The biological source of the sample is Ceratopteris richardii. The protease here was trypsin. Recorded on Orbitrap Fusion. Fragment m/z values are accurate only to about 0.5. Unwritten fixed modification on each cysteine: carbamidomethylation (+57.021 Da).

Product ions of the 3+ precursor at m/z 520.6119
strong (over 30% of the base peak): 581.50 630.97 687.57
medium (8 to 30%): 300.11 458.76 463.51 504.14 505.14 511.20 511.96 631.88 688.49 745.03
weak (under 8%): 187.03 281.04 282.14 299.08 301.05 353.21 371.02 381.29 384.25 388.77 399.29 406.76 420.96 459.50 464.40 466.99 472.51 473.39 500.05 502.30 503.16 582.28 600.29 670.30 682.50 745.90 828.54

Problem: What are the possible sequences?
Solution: ADIVNDHILQFFK - 99%

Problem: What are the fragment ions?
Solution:
- 187.03: b2
- 300.11: b3
- 381.29: b4-H2O
- 399.29: b4
- 458.76: y11^3
- 466.99: y7^2
- 581.50: y9^2
- 630.97: y10^2
- 682.50: y5
- 687.57: y11^2
- 745.03: y12^2

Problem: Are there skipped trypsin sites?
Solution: No missed sites.

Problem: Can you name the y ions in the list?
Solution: y5, y7, y9, y10, y11 and y12.